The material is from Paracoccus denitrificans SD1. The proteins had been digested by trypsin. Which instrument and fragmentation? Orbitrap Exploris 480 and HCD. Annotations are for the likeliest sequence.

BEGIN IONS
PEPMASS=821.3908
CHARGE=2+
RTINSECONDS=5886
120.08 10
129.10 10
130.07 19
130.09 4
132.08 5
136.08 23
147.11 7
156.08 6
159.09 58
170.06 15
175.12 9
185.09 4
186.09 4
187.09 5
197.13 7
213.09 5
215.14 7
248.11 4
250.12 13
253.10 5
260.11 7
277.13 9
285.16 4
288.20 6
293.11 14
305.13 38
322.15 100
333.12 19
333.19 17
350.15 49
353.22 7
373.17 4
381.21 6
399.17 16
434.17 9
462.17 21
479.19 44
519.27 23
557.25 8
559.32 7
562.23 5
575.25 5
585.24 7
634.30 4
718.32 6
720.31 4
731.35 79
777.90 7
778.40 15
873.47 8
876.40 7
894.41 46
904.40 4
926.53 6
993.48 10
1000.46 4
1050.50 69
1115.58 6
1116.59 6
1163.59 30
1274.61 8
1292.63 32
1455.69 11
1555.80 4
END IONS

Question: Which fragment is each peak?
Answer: {"147.11": "y1 +K", "333.19": "y2 +W", "519.27": "y3 +W", "634.30": "y4 +D", "731.35": "y5 +P", "894.41": "y6 +Y", "993.48": "y7 +V", "1050.50": "y8 +G", "1163.59": "y9 +I", "1292.63": "y10 +E", "1455.69": "y11 +Y", "350.15": "b2 +WY", "479.19": "b3 +E", "129.10": "y1-18", "130.09": "y1-17", "876.40": "y6-18", "1274.61": "y10-18", "322.15": "a2", "185.09": "internal PD-28", "213.09": "internal PD", "293.11": "internal YE", "373.17": "internal WW", "399.17": "internal PDW", "562.23": "internal YPDW", "585.24": "internal PDWW", "136.08": "immonium Y", "159.09": "immonium W"}

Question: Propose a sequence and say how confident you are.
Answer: {"WYEIGVYPDWWK": "99%"}

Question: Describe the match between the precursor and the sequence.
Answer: Since the calculated m/z is 821.3905, the error works out to +0.4 ppm.

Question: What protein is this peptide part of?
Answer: 5-dehydro-2-deoxygluconokinase (Pden_1676, A1B2M9), residues 519 to 530.

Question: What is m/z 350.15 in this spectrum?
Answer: The ion observed at m/z 350.15 is b2. It represents the first 2 residues (WY), charge 1+.

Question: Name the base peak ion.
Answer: For m/z 322.15, the assignment is a2: the first 2 residues (WY), charge 1+, minus CO.